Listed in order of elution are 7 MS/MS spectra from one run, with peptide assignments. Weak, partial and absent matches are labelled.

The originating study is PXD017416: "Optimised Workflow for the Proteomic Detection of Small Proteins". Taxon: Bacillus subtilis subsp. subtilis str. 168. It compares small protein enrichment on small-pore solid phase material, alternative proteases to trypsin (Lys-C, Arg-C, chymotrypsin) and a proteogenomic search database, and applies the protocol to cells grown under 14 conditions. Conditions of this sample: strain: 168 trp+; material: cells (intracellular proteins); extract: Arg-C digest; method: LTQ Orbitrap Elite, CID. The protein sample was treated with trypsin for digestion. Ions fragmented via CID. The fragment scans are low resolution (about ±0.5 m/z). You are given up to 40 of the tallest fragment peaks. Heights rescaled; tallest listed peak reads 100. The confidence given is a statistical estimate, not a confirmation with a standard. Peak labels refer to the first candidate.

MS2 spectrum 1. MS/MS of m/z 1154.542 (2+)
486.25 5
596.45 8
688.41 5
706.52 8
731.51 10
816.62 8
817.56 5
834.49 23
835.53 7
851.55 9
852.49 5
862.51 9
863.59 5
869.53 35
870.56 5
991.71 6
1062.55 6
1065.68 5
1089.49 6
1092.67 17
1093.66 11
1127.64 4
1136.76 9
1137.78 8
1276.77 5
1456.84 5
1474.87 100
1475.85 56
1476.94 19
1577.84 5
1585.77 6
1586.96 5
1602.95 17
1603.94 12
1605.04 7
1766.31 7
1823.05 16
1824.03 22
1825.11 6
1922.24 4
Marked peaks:
731.51 → y6
862.51 → y7
991.71 → y8
1092.67 → y9
1276.77 → y11
1474.87 → y13
1602.95 → y14
1823.05 → y16
1922.24 → y17
486.25 → b5
706.52 → b7
834.49 → b8
1577.84 → b15
1456.84 → y13-H2O
688.41 → b7-H2O
816.62 → b8-H2O
1127.64 → b11-H2O
835.53 → b8 isotope
863.59 → y7 isotope
1093.66 → y9 isotope
1475.85 → y13 isotope
1603.94 → y14 isotope
1824.03 → y16 isotope
Ranked matches:
#1 MPSAVGYQPTLATEMGQLQ[Deamidated]ER: tentative, 50%
#2 MPSAVGYQPTLATEMGQ[Deamidated]LQER: tentative, 45%
The fragments leave the site open.

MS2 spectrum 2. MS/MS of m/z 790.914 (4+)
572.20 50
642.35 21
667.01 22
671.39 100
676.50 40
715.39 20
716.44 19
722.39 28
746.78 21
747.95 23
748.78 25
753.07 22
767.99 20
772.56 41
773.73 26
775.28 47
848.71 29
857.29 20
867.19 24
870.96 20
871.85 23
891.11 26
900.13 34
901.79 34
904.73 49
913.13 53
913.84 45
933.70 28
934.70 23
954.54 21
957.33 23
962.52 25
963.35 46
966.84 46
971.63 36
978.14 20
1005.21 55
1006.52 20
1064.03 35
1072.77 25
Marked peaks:
676.50 → y6
904.73 → y8
978.14 → y27 3+
848.71 → b16 2+
913.13 → b17 2+
962.52 → b18 2+
642.35 → b18 3+
1006.52 → b19 2+
671.39 → b19 3+
1064.03 → b20 2+
971.63 → b27 3+
1005.21 → b28 3+
Ranked matches:
#1 VKSNLTLEAIAKAENLEVSDEEVDAELTK selected as M+2: tentative, 60%
#2 VKSN[Deamidated]LTLEAIAKAENLEVSDEEVDAELTK selected as M+1: doubtful, 20%
#3 VKSNLTLEAIAKAEN[Deamidated]LEVSDEEVDAELTK selected as M+1: doubtful, 10%
Deamidation and a 13C precursor both add about 1 Da.

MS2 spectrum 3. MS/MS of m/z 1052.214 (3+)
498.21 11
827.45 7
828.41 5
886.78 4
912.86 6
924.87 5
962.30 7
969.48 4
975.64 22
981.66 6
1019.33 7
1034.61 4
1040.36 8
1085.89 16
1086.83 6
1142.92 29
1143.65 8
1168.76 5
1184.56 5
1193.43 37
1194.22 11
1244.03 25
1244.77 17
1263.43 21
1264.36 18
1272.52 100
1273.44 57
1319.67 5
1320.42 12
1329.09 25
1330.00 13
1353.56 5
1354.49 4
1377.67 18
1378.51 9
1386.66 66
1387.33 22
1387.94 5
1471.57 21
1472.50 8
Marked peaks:
1168.76 → y11
912.86 → y18 2+
962.30 → y19 2+
1085.89 → y21 2+
1142.92 → y22 2+
1193.43 → y23 2+
1244.03 → y24 2+
1272.52 → y25 2+
1329.09 → y26 2+
886.78 → y26 3+
1386.66 → y27 2+
924.87 → y27 3+
1471.57 → y29 2+
981.66 → y29 3+
1019.33 → y30 3+
498.21 → b5
1184.56 → y23-H2O 2+
1320.42 → y26-H2O 2+
1377.67 → y27-H2O 2+
975.64 → y29-H2O 3+
Ranked matches:
#1 VIGIDLGTTN[Deamidated]SC[Carbamidomethyl]VAVLEGGEPKVIANAEGNR: tentative, 55%
#2 VIGIDLGTTNSC[Carbamidomethyl]VAVLEGGEPKVIAN[Deamidated]AEGNR: doubtful, 20%
#3 VIGIDLGTTNSC[Carbamidomethyl]VAVLEGGEPKVIANAEGN[Deamidated]R: doubtful, 15%

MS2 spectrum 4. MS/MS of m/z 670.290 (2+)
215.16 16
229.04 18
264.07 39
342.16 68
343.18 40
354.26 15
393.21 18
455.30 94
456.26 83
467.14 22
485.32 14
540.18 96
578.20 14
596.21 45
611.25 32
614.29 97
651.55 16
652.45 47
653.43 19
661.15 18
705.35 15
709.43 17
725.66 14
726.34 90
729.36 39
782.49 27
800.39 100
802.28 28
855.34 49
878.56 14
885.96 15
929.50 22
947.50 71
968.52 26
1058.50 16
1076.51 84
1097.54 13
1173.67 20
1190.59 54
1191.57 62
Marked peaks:
264.07 → y2
393.21 → y3
540.18 → y4
611.25 → y5
726.34 → y6
855.34 → y7
968.52 → y8
1097.54 → y9
485.32 → b4
614.29 → b5
729.36 → b6
800.39 → b7
947.50 → b8
1076.51 → b9
1190.59 → b10
354.26 → b3-H2O
467.14 → b4-H2O
782.49 → b7-H2O
929.50 → b8-H2O
1058.50 → b9-H2O
215.16 → a2
661.15 → p-H2O 2+
Ranked matches:
#1 EIELEDAFENM: confident, 99%

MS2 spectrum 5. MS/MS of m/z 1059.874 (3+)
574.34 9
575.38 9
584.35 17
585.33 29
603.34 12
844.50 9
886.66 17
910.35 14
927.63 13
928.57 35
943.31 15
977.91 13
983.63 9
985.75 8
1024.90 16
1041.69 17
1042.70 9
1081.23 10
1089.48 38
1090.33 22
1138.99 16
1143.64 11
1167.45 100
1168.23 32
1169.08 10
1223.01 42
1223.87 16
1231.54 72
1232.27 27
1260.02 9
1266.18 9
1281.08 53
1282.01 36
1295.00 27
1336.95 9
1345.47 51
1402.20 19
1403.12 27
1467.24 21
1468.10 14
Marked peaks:
574.34 → y5
1024.90 → y19 2+
1138.99 → y21 2+
1167.45 → y22 2+
1231.54 → y23 2+
1281.08 → y24 2+
1345.47 → y25 2+
1403.12 → y26 2+
844.50 → b7
1402.20 → b26 2+
1089.48 → y20 2+ or b20 2+
Ranked matches:
#1 MIENEVQGVEYIAVNTDAQ[Deamidated]ALNLSKAEVK: doubtful, 30%
#2 MIENEVQGVEYIAVNTDAQALN[Deamidated]LSKAEVK: doubtful, 25%
#3 MIENEVQGVEYIAVN[Deamidated]TDAQALNLSKAEVK: doubtful, 25%
The fragments leave the site open.

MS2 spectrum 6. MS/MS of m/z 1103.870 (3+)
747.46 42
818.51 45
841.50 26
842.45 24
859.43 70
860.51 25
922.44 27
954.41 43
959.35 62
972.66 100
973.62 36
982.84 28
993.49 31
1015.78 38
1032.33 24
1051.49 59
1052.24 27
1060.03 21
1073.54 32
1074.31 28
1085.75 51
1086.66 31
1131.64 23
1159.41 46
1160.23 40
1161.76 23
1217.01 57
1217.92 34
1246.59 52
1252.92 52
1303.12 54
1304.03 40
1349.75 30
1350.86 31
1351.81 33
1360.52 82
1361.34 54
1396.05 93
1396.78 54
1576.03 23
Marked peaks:
818.51 → y7
1131.64 → y10
1246.59 → y11
1159.41 → y21 2+
1217.01 → y22 2+
1252.92 → y23 2+
1303.12 → y24 2+
1360.52 → y25 2+
1396.05 → y26 2+
982.84 → b19 2+
1032.33 → b20 2+
Ranked matches:
#1 FADNAADTADIGFDAQ[Deamidated]LKVVDEAINQVSSQR: leaning, 65%

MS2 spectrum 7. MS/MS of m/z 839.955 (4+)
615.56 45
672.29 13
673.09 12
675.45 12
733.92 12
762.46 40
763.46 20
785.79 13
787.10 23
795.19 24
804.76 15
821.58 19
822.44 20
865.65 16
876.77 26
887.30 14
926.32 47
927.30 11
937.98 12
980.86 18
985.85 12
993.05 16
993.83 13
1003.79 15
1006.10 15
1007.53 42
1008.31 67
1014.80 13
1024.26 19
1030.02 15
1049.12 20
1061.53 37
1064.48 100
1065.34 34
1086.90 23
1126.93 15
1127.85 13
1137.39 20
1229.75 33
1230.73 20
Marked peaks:
675.45 → y5
762.46 → y6
1003.79 → y8
1229.75 → y10
615.56 → y10 2+
876.77 → b15 2+
926.32 → b16 2+
1007.53 → b17 2+
1064.48 → b18 2+
1061.53 → b27 3+
672.29 → b17 3+ or y11 2+
980.86 → y16 2+ or b25 3+
763.46 → y6 isotope
1230.73 → y10 isotope
Ranked matches:
#1 LDLVDKVQKELDILEVYLPEQLSEEELR selected as M+1: fairly confident, 85%